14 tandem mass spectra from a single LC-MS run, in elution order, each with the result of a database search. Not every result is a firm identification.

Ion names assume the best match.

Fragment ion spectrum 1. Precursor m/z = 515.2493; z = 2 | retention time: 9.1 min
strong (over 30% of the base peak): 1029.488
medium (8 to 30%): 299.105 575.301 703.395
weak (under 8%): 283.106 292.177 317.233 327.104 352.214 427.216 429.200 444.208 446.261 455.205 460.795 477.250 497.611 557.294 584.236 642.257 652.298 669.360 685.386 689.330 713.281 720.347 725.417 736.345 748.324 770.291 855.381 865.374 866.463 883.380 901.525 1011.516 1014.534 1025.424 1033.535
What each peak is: y(4) at 446.261; y(5) +E at 575.301; y(6) +K at 703.395; y(7) +Y at 866.463; b(2) +M(diox)Y at 327.104; b(4) +KE at 584.236; b(5) +E at 713.281; b(6) +G at 770.291; b(7) +L at 883.380; y(5)-18 at 557.294; y(6)-18 at 685.386; b(7)-18 at 865.374; a(2) at 299.105; p at 1029.488; internal-KEEG at 444.208
Assignment: M(diox)YKEEGLK (confidence 0.90)

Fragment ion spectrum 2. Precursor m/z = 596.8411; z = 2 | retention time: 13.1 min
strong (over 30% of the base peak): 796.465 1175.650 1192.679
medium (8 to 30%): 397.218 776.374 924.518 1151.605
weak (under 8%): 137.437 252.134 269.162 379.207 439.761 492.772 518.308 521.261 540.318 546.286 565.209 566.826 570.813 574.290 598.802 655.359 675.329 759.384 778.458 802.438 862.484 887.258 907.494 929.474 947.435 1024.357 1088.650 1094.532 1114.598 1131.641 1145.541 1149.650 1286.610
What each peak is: y(7) at 796.465; y(8) +Q at 924.518; b(2) +(+26)-NK at 269.162; b(3) +Q at 397.218; y(7)-18 at 778.458; y(8)-17 at 907.494; y(9)-17^2 at 518.308; b(2)-17 at 252.134; b(3)-18 at 379.207; p at 1192.679
Assignment: (+26)-NKQPTPVNIR (confidence 0.35)

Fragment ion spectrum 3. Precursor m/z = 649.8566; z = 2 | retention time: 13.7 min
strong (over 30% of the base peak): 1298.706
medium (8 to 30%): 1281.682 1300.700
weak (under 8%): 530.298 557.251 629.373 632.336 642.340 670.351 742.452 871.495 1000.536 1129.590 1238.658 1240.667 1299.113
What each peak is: y(4) at 530.298; y(5) +V at 629.373; y(6) +L at 742.452; y(7) +E at 871.495; y(8) +E at 1000.536; b(4) at 557.251; b(5) +L at 670.351; a(5) at 642.340; p at 1298.706
Assignment: (ac)-KQEELVQQVR (confidence 0.35)

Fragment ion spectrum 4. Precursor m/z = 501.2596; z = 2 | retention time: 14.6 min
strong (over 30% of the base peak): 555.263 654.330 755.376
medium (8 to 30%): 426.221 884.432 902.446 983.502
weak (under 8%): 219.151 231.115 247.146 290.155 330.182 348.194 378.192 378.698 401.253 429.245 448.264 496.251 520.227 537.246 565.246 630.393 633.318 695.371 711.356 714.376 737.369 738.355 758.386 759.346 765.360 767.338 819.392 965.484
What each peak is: y(4) at 426.221; y(5) +E at 555.263; y(6) +V at 654.330; y(7) +T at 755.376; y(7)^2 at 378.192; y(8) +F at 902.446; b(2) +VF at 247.146; b(3) +T at 348.194; b(6) +VEG at 633.318; y(5)-18 at 537.246; y(7)-18 at 737.369; y(7)-17 at 738.355; y(8)-18 at 884.432; b(3)-18 at 330.182; b(4)-18 at 429.245; a(2) at 219.151
Assignment: VFTVEGGHR (confidence 0.99)

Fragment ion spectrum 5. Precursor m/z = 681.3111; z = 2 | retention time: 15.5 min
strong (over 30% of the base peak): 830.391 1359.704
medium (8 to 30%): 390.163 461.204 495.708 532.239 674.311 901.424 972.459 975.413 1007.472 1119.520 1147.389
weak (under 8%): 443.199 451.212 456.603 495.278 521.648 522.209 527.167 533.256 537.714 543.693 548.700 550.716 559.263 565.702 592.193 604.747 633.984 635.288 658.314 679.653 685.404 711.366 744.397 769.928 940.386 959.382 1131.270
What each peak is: y(8) at 830.391; y(9) +A at 901.424; y(9)^2 at 451.212; y(10) +A at 972.459; y(11) +F at 1119.520; b(3) +(ac)-AEF at 390.163; b(4) +A at 461.204; b(5) +A at 532.239; b(4)-18 at 443.199
Assignment: (ac)-AEFAAPSTDAPDK (confidence 0.40)

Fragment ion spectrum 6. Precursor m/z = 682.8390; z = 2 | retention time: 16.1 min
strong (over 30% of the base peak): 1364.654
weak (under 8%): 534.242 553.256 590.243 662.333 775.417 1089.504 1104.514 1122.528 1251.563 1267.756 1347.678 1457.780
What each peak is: y(4) at 534.242; y(5) +K at 662.333; y(6) +L at 775.417; y(8) +W(diox)E at 1122.528; y(9) +E at 1251.563; b(4) at 590.243; b(8) at 1089.504; y(8)-18 at 1104.514; y(8)-17^2 at 553.256; p at 1364.654
Assignment: LEW(diox)ELKEEEK (confidence 0.40)

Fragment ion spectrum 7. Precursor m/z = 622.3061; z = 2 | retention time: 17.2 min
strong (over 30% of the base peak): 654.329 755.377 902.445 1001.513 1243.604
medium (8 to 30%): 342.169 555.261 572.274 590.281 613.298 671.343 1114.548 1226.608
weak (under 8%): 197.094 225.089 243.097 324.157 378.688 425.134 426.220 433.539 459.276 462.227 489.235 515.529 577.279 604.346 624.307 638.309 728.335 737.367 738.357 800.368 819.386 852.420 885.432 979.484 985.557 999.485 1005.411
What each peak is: y(4) at 426.220; y(5) +E at 555.261; y(6) +V at 654.329; y(7) +T at 755.377; y(8) +F at 902.445; y(9) +V at 1001.513; b(2) +(+26)-ES at 243.097; b(3) +V at 342.169; b(4) +F at 489.235; b(5) +T at 590.281; y(7)-18 at 737.367; y(7)-17 at 738.357; b(2)-18 at 225.089; b(3)-18 at 324.157; b(5)-18 at 572.274; b(6)-18 at 671.343; p-18^2 at 613.298; p at 1243.604
Assignment: (+26)-ESVFTVEGGHR (confidence 0.50)

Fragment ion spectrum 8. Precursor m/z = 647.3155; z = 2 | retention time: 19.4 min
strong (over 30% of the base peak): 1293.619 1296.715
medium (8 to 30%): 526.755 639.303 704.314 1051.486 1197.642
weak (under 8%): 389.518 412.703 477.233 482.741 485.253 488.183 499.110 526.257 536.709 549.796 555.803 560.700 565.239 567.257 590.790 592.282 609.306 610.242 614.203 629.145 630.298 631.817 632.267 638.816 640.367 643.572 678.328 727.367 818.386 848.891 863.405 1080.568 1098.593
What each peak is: y(4) at 567.257; y(5) +H at 704.314; y(7)^2 +FL at 482.741; y(8) +S at 1051.486; y(8)^2 at 526.257; b(4) at 477.233; b(6) +LH at 727.367; b(7)-18^2 at 412.703; p at 1293.619
Assignment: LESFLHDSW(kyn)R (confidence 0.85)

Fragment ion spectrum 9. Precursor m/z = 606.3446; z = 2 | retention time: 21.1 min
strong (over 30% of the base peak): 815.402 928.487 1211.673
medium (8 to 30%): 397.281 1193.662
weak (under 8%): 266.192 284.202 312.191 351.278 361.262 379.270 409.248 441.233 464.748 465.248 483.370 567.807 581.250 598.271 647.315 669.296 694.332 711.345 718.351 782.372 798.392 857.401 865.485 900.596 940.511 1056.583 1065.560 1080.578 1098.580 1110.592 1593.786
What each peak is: y(5) at 647.315; y(6) +A at 718.351; y(7) +P at 815.402; y(8) +L at 928.487; y(8)^2 at 464.748; y(9) +K at 1056.583; b(3) +(ac)-LKL at 397.281; b(7) at 865.485; b(3)-18 at 379.270; p at 1211.673; internal-PANWEA at 669.296
Assignment: (ac)-LKLPANWEAK (confidence 0.80)

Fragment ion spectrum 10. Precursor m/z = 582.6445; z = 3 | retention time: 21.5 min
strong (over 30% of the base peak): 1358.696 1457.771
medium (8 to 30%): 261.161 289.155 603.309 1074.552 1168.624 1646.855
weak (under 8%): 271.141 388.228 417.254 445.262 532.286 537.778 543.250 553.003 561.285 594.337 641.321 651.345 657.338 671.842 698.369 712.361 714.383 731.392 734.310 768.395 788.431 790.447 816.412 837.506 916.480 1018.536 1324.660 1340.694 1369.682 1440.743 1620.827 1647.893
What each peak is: y(5) at 603.309; y(6) +K at 731.392; y(7) +G at 788.431; y(9) +GA at 916.480; y(11) +GT at 1074.552; y(11)^2 at 537.778; y(13)^2 +NL at 651.345; y(14) +G at 1358.696; y(15) +V at 1457.771; y(16) +Y at 1620.827; b(2) +(+26)-VY at 289.155; b(3) +V at 388.228; y(6)-17 at 714.383; y(14)-18 at 1340.694; y(15)-17 at 1440.743; b(2)-18 at 271.141; b(7)-17 at 712.361; a(2) at 261.161
Assignment: (+26)-VYVGNLGTGAGKGELER (confidence 0.85)

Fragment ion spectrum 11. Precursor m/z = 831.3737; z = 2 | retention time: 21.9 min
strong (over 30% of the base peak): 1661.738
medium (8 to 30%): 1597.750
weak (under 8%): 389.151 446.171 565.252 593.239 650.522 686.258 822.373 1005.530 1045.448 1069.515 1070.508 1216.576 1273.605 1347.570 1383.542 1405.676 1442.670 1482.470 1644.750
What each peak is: y(8) at 1069.515; y(9) +F at 1216.576; y(10) +G at 1273.605; b(3) +(ac)-SMQ at 389.151; b(4) +G at 446.171; b(5) +F at 593.239; p-18^2 at 822.373; p at 1661.738
Assignment: (ac)-SMQGFPFYDKPM(ox)R (confidence 0.35)

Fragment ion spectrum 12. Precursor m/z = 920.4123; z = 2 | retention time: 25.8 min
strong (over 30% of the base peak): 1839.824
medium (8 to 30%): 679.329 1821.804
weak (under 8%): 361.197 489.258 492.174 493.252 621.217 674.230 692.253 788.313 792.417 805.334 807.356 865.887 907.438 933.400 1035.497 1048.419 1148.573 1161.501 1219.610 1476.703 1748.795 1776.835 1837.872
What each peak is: y(2) +WR at 361.197; y(3) +Q at 489.258; y(4) +W(kyn) at 679.329; y(5) +L at 792.417; y(6) +D at 907.438; y(7) +Q at 1035.497; y(8) +I at 1148.573; y(9) +A at 1219.610; y(11) +QE at 1476.703; b(4) at 492.174; b(5) +E at 621.217; b(6) +A at 692.253; b(7) +I at 805.334; b(8) +Q at 933.400; b(9) +D at 1048.419; b(10) +L at 1161.501; b(7)-17 at 788.313; p at 1839.824
Assignment: M(ox)TDQEAIQDLW(kyn)QWR (confidence 0.80); else M(ox)TDQEAIQDLWQW(kyn)R (confidence 0.05)

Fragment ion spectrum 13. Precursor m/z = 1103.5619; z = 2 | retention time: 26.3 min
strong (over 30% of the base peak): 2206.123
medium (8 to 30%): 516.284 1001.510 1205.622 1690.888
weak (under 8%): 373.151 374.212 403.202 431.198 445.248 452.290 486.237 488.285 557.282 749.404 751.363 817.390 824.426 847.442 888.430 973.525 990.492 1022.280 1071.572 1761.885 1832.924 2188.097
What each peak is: y(6) at 751.363; y(10) at 1205.622; y(18)^2 at 990.492; b(8) at 817.390; b(9) +A at 888.430; b(10) +I at 1001.510; a(10) at 973.525; p-64^2 at 1071.572; p at 2206.123
Assignment: ILM(diox)AAPGMAIPPFIM(ox)NTLEK (confidence 0.20); else ILMAAPGM(diox)AIPPFIM(ox)NTLEK (confidence 0.20)

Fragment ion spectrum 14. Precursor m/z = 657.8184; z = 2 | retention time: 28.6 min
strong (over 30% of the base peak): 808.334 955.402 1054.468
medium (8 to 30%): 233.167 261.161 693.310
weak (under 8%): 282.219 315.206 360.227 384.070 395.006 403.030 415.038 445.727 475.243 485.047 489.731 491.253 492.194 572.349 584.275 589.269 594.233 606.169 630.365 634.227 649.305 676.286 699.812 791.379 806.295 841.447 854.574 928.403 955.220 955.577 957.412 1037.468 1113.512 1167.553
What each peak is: y(3) +NWR at 475.243; y(4) +W(diox) at 693.310; y(5) +D at 808.334; y(6) +F at 955.402; y(7) +V at 1054.468; y(8) +L at 1167.553; y(8)^2 at 584.275; b(2) +FL at 261.161; b(3) +V at 360.227; y(4)-17 at 676.286; a(2) at 233.167; p-17^2 at 649.305; internal-DW(diox)NW at 634.227
Assignment: FLVFDW(diox)NWR (confidence 0.80); else FLVFDWNW(diox)R (confidence 0.10)

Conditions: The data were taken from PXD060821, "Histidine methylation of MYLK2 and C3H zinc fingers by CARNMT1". Organisms in this study: Caenorhabditis elegans and Homo sapiens. Acetone-precipitated or gel-excised proteins, reduced/alkylated, trypsin or Lys-C digested, ZipTip C18 cleanup; nanoElute C18 Aurora column, 30 min gradient, timsTOF Pro DDA top 10. Conditions of this sample: strain: Flp-In T-REx 293 (HEK293-derived). Digestion enzyme: trypsin. MS/MS acquired on timsTOF Pro.